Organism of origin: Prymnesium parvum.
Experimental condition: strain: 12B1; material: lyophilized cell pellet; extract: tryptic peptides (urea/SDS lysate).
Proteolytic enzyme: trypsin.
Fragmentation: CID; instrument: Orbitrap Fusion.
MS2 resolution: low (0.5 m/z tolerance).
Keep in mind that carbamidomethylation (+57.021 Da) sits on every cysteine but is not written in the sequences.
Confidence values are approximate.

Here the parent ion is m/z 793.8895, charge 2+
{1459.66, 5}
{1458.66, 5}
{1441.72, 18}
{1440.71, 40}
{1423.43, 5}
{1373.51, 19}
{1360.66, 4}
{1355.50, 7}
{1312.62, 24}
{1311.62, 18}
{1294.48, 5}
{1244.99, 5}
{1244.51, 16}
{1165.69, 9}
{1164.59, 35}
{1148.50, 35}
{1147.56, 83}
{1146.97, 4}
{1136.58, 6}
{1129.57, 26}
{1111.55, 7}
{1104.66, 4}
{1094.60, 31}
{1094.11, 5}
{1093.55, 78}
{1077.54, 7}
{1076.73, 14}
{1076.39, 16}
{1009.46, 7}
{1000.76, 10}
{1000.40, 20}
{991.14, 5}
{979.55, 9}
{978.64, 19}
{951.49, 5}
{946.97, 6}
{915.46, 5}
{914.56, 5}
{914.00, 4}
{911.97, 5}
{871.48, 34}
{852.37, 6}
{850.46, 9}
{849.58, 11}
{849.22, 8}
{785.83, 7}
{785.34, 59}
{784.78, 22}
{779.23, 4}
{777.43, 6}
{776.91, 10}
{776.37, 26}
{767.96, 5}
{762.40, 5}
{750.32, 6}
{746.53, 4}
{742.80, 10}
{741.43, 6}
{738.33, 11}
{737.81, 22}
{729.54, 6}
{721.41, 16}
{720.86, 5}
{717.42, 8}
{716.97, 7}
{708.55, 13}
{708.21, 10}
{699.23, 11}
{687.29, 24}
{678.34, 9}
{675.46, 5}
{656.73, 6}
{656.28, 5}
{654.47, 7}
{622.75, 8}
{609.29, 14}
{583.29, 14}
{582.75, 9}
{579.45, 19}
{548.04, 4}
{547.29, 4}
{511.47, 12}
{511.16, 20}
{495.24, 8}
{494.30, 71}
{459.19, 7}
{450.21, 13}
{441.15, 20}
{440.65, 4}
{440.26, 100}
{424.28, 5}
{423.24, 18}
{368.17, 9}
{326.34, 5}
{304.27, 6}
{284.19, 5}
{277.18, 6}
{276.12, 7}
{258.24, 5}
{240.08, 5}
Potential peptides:
  RAPDAPLQEDAFEK 0.99
Formula: C69H107N19O24 | Calculated mass: 1585.7736 Da | Precursor mass error: -5.8 ppm | Intensity explained: 51% | Bonds covered: 9 of 13 | Source protein: Protochlorophyllide reductase (AB1Y20_000445, A0AB34K4W9) | Residues: 193-206 | Measured neutral mass: 1585.764 Da | Order not fixed by the main ion series: R1-D4, P6-L7
Peak annotations:
b_4	440.26
y_10	1147.56
b_10	1093.55
y_4	494.30
precursor-H2O++	785.34
b_13	1440.71
b_11	1164.59
y_10 13C	1148.50
y_10-H2O	1129.57
b_5	511.16
b_9	978.64
b_13 13C	1441.72
y_3 or b_4-NH3	423.24
b_12	1311.62
b_7	721.41
y_11-H2O	1244.51
y_5	609.29
b_8	849.58
y_6	738.33
b_11 13C	1165.69
y_4 13C	495.24
y_2	276.12
a_11	1136.58
y_2-H2O	258.24